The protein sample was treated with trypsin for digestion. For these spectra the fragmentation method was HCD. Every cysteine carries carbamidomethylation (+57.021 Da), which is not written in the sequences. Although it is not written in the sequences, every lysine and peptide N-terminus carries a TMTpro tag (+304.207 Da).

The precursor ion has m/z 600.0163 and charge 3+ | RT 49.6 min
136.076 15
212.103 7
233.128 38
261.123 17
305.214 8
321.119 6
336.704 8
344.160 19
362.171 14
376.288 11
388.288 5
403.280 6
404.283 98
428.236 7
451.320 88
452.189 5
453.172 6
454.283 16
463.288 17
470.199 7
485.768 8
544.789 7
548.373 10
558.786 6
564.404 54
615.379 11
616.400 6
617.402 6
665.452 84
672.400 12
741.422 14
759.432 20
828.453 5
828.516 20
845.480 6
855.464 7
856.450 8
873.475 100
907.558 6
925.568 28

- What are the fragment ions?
  451.320 y1; 564.404 y2; 665.452 y3; 828.516 y4; 925.568 y5; 463.288 y5++; 404.283 b1; 615.379 b3; 672.400 b4; 759.432 b5; 873.475 b6; 907.558 y5-H2O; 454.283 y5-H2O++; 741.422 b5-H2O; 855.464 b6-H2O; 856.450 b6-NH3; 376.288 a1; 845.480 a6; 212.103 int. PN; 233.128 int. PY-CO; 261.123 int. PY; 344.160 int. PYT-H2O; 362.171 int. PYT; 470.199 int. PNGSN; 136.076 immonium Y; 305.214 intact tag

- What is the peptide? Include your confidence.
  VPNGSNPYTLK
Posterior probability: 99%

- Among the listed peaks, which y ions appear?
  y1, y2, y3, y4 and y5.

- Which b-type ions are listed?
  b1, b3, b4, b5 and b6.

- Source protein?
  Heterogeneous nuclear ribonucleoprotein L-like (Hnrnpll, Q921F4), residues 572 to 582.